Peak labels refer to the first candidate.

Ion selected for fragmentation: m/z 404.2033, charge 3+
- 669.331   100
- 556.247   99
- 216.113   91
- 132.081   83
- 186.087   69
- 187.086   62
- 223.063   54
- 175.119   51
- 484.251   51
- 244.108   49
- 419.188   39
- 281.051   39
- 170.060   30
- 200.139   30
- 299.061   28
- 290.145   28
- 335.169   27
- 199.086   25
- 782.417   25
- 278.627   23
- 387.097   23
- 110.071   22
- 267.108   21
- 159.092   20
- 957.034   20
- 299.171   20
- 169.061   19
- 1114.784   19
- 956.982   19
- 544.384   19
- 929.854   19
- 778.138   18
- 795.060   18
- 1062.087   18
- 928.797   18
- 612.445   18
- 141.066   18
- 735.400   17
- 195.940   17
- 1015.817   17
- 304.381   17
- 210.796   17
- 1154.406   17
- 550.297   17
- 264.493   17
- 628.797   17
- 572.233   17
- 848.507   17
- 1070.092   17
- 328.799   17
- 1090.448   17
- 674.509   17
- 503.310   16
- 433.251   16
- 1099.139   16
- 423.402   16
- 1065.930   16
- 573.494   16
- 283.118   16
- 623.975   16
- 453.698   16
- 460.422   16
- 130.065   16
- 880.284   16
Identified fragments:
- 175.119: y_1 +R
- 290.145: y_2 +D
- 419.188: y_3 +E
- 556.247: y_4 +H
- 278.627: y_4^2
- 669.331: y_5 +L
- 335.169: y_5^2
- 782.417: y_6 +I
- 484.251: y_8^2 +AN
- 244.108: b_2 +GW
- 216.113: a_2
- 299.171: internal ANI
- 110.071: immonium H
- 159.092: immonium W
Candidate peptides:
* GWANILHEDR, 0.99
Modifications: none
Precursor mass error: -0.8 ppm
Intensity explained: 36%
Residues whose order the peaks leave open: G1-W2, A3-N4

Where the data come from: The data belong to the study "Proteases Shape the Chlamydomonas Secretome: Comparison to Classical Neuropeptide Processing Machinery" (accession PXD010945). In terms of species, the sample is from Chlamydomonas reinhardtii. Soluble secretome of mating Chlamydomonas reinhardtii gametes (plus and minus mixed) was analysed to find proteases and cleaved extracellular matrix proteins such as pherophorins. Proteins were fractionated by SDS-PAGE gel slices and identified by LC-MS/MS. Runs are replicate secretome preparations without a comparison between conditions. Recorded for this sample: material: soluble secretome of mating gametes; extract: SDS-PAGE gel slice, tryptic digest. The sample was digested using trypsin. Instrument | Orbitrap Fusion.